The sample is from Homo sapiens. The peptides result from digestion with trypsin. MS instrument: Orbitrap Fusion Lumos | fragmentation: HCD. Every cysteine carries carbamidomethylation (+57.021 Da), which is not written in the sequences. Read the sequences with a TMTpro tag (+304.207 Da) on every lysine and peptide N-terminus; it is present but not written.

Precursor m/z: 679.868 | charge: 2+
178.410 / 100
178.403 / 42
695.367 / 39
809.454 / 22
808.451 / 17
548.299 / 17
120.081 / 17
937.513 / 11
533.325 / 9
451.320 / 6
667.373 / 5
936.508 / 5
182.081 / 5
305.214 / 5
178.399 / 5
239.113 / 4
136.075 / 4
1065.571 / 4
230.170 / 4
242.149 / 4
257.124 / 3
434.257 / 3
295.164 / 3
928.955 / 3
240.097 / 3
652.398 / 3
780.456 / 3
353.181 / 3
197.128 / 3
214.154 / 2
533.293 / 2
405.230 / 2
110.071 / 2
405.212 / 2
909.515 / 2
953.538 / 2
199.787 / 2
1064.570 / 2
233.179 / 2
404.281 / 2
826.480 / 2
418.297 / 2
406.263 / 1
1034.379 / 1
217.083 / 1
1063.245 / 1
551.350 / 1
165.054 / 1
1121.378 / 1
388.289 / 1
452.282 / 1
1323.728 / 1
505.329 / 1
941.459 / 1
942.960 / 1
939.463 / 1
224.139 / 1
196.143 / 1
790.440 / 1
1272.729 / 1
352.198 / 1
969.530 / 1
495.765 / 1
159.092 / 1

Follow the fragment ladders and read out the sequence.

A precursor at m/z 679.868 with charge 2+ means a neutral mass of 1357.721 Da.

b ladder (N-terminus first), start = proton (1.007):
b1 434.257: +433.250 = E with the terminal +304.21
b2 548.299: +114.042 = N
b3 695.367: +147.068 = F
b4 808.451: +113.084 = L/I
b5 936.508: +128.057 = Q
b6 1064.570: +128.062 = Q
Spacing between the final b ion and MH+ minus water: 276.15 = a gap that fits L/I + Y (order open)

Sequence with mass gaps: ENFLQQ<gap 276.15>. L is written for L/I.

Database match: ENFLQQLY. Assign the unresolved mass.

LY accounts for the 276.15 gap (calc. 276.147).
Calculated mass 1357.720 Da; observed 1357.721 Da.

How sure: almost certain, 99%
Fragment ions: 120.081 [immonium F], 136.075 [immonium Y], 182.081 [y1], 295.164 [y2], 305.214 [intact tag], 405.212 [y3-H2O], 406.263 [a1], 434.257 [b1], 548.299 [b2], 667.373 [a3], 695.367 [b3], 780.456 [a4], 790.440 [b4-H2O], 808.451 [b4], 936.508 [b5], 1064.570 [b6]